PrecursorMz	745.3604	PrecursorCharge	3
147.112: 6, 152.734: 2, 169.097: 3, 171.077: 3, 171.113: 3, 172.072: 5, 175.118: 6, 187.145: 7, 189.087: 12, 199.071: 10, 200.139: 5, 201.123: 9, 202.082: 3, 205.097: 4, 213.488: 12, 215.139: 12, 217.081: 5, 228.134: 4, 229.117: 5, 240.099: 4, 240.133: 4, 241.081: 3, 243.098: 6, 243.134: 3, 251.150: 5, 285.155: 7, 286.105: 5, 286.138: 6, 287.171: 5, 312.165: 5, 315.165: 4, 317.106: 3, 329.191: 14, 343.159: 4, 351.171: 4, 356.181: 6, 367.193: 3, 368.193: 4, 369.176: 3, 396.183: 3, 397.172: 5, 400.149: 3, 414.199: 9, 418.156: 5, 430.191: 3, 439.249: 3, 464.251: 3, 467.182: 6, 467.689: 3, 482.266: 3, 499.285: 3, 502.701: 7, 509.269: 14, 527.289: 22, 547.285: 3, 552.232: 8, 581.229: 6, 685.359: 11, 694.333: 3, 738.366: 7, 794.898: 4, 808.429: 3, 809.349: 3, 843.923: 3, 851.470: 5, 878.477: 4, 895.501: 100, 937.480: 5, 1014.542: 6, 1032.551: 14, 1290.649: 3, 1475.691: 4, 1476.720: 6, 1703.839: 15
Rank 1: DTSGGIDLGEEQHPLGTPTPGR
Confidence: high, 99%
Modified residues: none
Chemical formula: C93H148N28O36
Calculated mass: 2233.0611 Da
Precursor error: -0.8 ppm
Explained intensity: 57%
Organism: Homo sapiens
Precursor neutral mass: 2233.059 Da
Order taken from the database: D1-T2, S3-G4, G9-Q12, P14-L15, G16-T17, P18-T19, P20-G21
Interpreted peaks:
* 895.501 = y9
* 527.289 = y5
* 1703.839 = y16
* 1032.551 = y10
* 329.191 = y3
* 189.087 = a2
* 685.359 = y7
* 199.071 = b2-18
* 201.123 = internal-ID-28
* 738.366 = y14^2
* 1014.542 = y10-18
* 175.118 = y1
* 286.138 = internal-GID
* 937.480 = y18^2
* 286.105 = b3-18
* 229.117 = internal-ID
* 312.165 = y3-17
* 418.156 = b5
* 217.081 = b2
* 794.898 = y15^2
* 228.134 = internal-GGI
* 878.477 = y9-17
* 343.159 = internal-GGID
* 315.165 = internal-SGGI
* 202.082 = internal-SGG
* 843.923 = y16-17^2
* 400.149 = b5-18
* 171.113 = internal-GI
* 439.249 = y9-18^2

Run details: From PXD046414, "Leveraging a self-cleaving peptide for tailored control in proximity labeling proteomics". The biological source of the sample is Homo sapiens. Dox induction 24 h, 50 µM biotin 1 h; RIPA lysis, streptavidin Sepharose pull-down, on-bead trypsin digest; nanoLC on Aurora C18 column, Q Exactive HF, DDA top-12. Sample conditions: material: cells; extract: streptavidin pull-down of biotinylated proteins. Enzymatic digestion was performed using trypsin. The instrument used was Q Exactive HF. Charge deconvolution was applied to those fragments whose charge was readable.